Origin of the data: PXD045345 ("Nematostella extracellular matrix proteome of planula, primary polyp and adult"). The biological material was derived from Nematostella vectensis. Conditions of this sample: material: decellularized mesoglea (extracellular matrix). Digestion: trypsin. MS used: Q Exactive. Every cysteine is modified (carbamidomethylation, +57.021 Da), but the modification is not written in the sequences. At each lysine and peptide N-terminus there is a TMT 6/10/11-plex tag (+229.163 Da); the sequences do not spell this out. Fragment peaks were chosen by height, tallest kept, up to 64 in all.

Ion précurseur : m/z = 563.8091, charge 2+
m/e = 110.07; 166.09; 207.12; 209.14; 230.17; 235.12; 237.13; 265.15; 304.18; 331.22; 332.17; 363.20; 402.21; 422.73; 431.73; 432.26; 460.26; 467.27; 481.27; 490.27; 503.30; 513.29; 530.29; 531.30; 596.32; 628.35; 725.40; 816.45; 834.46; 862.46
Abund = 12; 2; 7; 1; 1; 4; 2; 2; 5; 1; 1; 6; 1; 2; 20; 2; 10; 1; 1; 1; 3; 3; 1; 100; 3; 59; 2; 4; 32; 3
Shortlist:
  TEAPPHVF | firm, 99%
Calculated mass: 1125.6021 Da; Error: +1.3 ppm; Explained intensity: 94%; Backbone bonds with an ion: 7 of 7; Measured neutral mass: 1125.604 Da; Order taken from the database: none
Peak identities: 166.09 is y1+, 265.15 is y2+, 402.21 is y3+, 596.32 is y5+, 331.22 is b1+, 460.26 is b2+, 531.30 is b3+, 628.35 is b4+, 725.40 is b5+, 862.46 is b6+, 431.73 is b6++, 481.27 is b7++, 513.29 is b3-H2O+, 422.73 is b6-H2O++, 432.26 is a2+, 503.30 is a3+, 834.46 is a6+, 207.12 is int(PH-CO), 209.14 is int(HV-CO), 235.12 is int(PH), 237.13 is int(HV), 332.17 is int(PPH), 110.07 is imm H, 230.17 is whole tag